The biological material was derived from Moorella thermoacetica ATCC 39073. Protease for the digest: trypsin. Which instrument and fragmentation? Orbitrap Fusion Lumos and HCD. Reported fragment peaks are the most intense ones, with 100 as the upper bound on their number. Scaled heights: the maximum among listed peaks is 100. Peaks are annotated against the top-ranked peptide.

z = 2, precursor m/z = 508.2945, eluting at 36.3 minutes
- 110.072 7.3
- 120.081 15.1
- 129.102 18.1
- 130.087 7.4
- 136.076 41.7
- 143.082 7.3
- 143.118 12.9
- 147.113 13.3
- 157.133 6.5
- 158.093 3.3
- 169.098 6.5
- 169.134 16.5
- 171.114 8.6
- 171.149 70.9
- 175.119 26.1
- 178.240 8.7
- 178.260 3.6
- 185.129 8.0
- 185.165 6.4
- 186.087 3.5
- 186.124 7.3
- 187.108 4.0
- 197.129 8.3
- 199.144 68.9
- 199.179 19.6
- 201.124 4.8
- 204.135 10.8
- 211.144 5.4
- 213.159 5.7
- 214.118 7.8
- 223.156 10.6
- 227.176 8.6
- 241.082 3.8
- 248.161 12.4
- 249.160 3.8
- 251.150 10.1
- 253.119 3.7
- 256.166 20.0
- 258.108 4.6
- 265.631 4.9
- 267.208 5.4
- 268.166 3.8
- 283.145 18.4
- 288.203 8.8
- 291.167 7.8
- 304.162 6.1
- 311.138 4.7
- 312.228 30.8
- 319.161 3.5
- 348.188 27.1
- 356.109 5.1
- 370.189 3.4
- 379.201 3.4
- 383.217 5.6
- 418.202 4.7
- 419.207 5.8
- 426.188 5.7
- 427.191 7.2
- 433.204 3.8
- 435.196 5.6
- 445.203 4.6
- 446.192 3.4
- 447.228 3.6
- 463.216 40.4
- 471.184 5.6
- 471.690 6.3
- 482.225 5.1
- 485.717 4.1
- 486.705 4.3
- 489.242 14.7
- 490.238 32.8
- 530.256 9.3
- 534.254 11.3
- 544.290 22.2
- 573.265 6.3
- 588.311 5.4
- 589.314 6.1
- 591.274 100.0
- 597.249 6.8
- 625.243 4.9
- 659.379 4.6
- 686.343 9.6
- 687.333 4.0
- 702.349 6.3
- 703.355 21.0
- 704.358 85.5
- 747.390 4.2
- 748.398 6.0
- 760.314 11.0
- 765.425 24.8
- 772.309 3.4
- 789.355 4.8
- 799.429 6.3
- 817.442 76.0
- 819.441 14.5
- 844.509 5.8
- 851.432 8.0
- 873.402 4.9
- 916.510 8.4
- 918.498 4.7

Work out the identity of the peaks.
129.10 is y1-H2O | 130.09 is y1-NH3 | 143.12 is int. LG-CO | 147.11 is y1 | 171.11 is int. LG | 171.15 is a2 | 185.17 is int. VL-CO | 186.12 is y2-H2O | 187.11 is y2-NH3 | 199.14 is b2 | 199.18 is int. LL-CO | 204.14 is y2 | 213.16 is int. VL | 227.18 is int. LL | 291.17 is y3 | 312.23 is b3 | 348.19 is y4 | 445.20 is y5-H2O | 446.19 is y5-NH3 | 463.22 is y5 | 534.25 is y6 | 573.27 is y7-H2O | 591.27 is y7 | 686.34 is y8-H2O | 687.33 is y8-NH3 | 704.36 is y8 | 799.43 is y9-H2O | 817.44 is y9 | 916.51 is y10

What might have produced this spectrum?
1. VVLLGAN(deam)GSGK - confident

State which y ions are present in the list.
y1, y2, y3, y4, y5, y6, y7, y8, y9 and y10.